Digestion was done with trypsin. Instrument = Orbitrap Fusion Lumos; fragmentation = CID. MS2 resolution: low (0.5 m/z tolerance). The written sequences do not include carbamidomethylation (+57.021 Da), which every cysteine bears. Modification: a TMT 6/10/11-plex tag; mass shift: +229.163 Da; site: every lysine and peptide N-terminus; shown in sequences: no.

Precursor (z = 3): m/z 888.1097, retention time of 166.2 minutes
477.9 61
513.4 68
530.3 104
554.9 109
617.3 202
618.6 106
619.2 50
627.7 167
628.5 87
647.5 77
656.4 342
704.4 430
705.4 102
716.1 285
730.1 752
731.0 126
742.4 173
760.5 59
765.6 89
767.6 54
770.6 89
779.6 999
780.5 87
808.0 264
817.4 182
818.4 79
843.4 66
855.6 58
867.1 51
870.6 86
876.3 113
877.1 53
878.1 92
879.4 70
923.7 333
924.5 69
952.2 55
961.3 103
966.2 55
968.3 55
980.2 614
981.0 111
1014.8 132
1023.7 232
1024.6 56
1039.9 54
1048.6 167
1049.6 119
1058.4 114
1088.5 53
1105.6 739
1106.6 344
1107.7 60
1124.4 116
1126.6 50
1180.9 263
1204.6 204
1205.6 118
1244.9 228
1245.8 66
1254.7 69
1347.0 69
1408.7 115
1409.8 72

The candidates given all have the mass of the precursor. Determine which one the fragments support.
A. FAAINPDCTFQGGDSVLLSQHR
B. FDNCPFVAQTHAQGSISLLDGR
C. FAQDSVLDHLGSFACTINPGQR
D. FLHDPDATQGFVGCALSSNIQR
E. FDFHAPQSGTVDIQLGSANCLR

D, peptide FLHDPDATQGFVGCALSSNIQR. Matched ions (b and y): 3 for A, 5 for B, 6 for C, 25 for D and 2 for E.

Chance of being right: 99%
Peak labels:
mz,ion
530.3,y(4)
617.3,y(5)
704.4,y(6)
817.4,y(7)
1048.6,y(9)
1105.6,y(10)
1204.6,y(11)
1408.7,y(13)
961.3,y(18)²⁺
742.4,b(4)
477.9,b(6)²⁺
1126.6,b(8)
1254.7,b(9)
656.4,b(10)²⁺
730.1,b(11)²⁺
779.6,b(12)²⁺
808.0,b(13)²⁺
923.7,b(15)²⁺
980.2,b(16)²⁺
1023.7,b(17)²⁺
1124.4,b(19)²⁺
1180.9,b(20)²⁺
1244.9,b(21)²⁺
1088.5,y(10)-NH3
770.6,b(12)-H2O²⁺
705.4,y(6) iso1
818.4,y(7) iso1
1049.6,y(9) iso1
1106.6,y(10) iso1
1205.6,y(11) iso1
1409.8,y(13) iso1